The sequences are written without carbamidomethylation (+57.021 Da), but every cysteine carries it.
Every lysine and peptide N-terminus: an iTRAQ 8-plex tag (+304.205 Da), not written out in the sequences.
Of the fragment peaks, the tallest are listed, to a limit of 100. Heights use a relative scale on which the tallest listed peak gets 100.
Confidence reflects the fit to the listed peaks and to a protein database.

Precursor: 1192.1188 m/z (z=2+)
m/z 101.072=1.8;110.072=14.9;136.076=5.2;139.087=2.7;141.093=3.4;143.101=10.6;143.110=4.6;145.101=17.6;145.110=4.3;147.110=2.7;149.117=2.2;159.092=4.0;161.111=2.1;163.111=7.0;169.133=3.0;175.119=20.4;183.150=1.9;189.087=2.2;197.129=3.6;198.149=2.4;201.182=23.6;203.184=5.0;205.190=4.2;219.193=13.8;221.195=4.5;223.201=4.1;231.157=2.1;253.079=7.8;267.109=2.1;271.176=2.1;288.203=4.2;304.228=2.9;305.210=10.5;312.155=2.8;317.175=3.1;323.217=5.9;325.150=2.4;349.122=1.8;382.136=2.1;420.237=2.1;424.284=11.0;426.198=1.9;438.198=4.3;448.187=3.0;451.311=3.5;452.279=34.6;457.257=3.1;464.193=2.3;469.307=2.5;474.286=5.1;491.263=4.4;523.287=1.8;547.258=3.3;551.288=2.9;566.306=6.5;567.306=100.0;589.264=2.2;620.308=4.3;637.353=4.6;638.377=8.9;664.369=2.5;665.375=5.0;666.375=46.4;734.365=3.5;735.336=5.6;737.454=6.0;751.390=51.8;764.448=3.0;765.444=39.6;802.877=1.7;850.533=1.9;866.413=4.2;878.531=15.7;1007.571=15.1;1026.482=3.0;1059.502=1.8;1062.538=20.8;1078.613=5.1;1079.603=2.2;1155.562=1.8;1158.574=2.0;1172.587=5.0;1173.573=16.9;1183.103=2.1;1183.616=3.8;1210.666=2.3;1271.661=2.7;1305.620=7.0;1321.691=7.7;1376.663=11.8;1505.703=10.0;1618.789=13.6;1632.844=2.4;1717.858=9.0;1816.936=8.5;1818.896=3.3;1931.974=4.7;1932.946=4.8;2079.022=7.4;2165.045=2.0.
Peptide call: FDVVLEADQPVDNYWIR, 99%
Calculated monoisotopic mass: 2382.2163 Da; Share of listed intensity explained: 68%; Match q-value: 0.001
Interpreted peaks: 101.072 [imm Q]; 136.076 [imm Y]; 159.092 [imm W]; 169.133 [PV-CO internal]; 175.119 [y1]; 197.129 [PV internal]; 271.176 [y2-NH3]; 288.203 [y2]; 312.155 [PVD internal]; 424.284 [a1]; 426.198 [PVDN internal]; 452.279 [b1]; 457.257 [y3-NH3]; 464.193 [NYW internal]; 474.286 [y3]; 567.306 [b2]; 589.264 [PVDNY internal]; 637.353 [y4]; 638.377 [a3]; 666.375 [b3]; 734.365 [y5-NH3]; 737.454 [a4]; 751.390 [y5]; 765.444 [b4]; 850.533 [a5]; 866.413 [y6]; 878.531 [b5]; 1007.571 [b6]; 1062.538 [y8]; 1078.613 [b7]; 1172.587 [y9-H2O]; 1173.573 [y9-NH3]; 1183.103 [parent-H2O²⁺]; 1183.616 [parent-NH3²⁺]; 1305.620 [y10]; 1321.691 [b9]; 1376.663 [y11]; 1505.703 [y12]; 1618.789 [y13]; 1632.844 [b12]; 1717.858 [y14]; 1816.936 [y15]; 1931.974 [y16]; 2079.022 [b15-NH3]

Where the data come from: The sample material stems from Penaeus vannamei. Conditions of this sample: material: hepatopancreas; treatment: white spot syndrome virus infection; time: 12 h post infection. enzyme=trypsin. The mass spectrometer was Q Exactive HF.